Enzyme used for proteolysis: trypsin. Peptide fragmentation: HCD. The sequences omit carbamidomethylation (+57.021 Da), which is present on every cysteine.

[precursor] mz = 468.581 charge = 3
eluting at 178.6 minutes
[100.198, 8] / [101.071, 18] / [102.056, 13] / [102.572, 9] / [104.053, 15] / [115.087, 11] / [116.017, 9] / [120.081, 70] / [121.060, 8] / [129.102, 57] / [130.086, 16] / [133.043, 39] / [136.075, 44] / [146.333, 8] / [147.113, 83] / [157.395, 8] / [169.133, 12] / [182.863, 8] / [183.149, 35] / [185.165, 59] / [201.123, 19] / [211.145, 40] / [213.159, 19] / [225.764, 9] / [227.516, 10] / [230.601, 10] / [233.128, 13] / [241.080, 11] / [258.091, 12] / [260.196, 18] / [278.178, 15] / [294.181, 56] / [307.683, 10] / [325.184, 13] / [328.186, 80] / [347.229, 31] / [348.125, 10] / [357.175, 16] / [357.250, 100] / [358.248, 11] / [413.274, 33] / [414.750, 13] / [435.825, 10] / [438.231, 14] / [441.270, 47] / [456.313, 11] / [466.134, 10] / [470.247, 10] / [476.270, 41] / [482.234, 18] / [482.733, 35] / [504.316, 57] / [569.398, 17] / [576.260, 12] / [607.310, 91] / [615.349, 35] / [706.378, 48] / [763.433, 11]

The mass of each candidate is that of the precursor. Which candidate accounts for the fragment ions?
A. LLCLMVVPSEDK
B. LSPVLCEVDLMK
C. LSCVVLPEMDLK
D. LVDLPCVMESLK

D (LVDLPCVMESLK). Matches (b and y ions) = 1 for A, 2 for B, 3 for C and 10 for D.

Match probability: 0.99
Assigned peaks: [(102.056, "imm. E"), (104.053, "imm. M"), (129.102, "y1-H2O+"), (130.086, "y1-NH3+"), (133.043, "imm. C(cam)"), (147.113, "y1+"), (185.165, "a2+"), (213.159, "b2+"), (260.196, "y2+"), (328.186, "b3+"), (347.229, "y3+"), (413.274, "a4+"), (441.270, "b4+"), (476.270, "y4+"), (482.234, "y8++"), (607.310, "y5+"), (706.378, "y6+")]